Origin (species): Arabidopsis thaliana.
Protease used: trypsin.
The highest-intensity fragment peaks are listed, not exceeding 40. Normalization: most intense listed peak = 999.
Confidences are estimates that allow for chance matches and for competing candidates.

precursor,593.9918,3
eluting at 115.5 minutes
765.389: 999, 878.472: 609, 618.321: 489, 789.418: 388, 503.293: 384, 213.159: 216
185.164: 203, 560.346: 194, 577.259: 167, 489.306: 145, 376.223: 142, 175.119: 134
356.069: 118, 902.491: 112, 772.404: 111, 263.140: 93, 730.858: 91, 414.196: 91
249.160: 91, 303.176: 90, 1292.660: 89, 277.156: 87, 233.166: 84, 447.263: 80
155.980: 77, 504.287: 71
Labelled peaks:
| m/z | ion |
|---|---|
| 175.119 | y1 +R |
| 303.176 | y2 +Q |
| 503.293 | y4 +SL |
| 618.321 | y5 +D |
| 765.389 | y6 +F |
| 878.472 | y7 +L |
| 213.159 | b2 +IV |
| 376.223 | b3 +Y |
| 489.306 | b4 +L |
| 560.346 | b5 +A |
| 789.418 | b7 +ND |
| 902.491 | b8 +I |
| 185.164 | a2 |
| 249.160 | int YL-CO |
| 263.140 | int VY |
| 277.156 | int YL |
| 414.196 | int LAND |
| 447.263 | int VYLA |
Leading candidate: IVYLANDILFDSLQR
Probability: 99%
Other candidates: none in contention
Mods: none
Elemental formula: C82H130N20O24
Mass error: -1.7 ppm
Organism: Arabidopsis thaliana
Order not shown by the fragments: I1-V2, N6-D7, S12-L13